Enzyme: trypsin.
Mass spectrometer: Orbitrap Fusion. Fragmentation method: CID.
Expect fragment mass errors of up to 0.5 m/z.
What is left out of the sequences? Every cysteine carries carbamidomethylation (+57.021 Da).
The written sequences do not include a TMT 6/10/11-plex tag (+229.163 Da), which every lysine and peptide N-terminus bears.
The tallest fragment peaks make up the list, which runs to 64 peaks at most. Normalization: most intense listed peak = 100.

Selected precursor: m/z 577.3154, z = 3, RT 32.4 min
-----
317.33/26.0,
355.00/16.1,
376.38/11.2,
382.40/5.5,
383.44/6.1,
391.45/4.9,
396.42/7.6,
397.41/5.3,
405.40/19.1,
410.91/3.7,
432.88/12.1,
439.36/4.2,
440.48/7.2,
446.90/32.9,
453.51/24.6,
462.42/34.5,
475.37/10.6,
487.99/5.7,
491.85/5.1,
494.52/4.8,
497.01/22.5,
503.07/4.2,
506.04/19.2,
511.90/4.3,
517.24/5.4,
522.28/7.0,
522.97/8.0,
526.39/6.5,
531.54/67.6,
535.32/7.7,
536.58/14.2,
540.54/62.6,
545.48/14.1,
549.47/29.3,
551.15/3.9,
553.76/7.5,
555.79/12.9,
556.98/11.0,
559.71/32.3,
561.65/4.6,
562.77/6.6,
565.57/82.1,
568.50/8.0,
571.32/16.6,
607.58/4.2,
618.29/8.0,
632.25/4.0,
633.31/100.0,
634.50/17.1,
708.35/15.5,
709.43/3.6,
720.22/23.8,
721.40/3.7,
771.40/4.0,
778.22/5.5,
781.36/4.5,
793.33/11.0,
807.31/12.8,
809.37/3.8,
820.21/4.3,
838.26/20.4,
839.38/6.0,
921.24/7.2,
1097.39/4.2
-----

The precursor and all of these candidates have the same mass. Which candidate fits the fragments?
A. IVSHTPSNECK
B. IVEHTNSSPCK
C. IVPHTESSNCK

The answer is B.

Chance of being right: 0.99
Ions assigned: {"y3^2": 317.33, "b4^2": 355.00, "y1": 376.38, "b5^2": 405.40, "b6^2": 462.42, "b7-18^2": 497.01, "b7^2": 506.04, "y7^2": 511.90, "b8-18^2": 540.54, "b8^2": 549.47, "y3": 633.31, "y3 iso1": 634.50, "b4": 708.35, "b4 iso1": 709.43, "y4": 720.22, "y4 iso1": 721.40, "y5": 807.31, "b5": 809.37, "b8": 1097.39}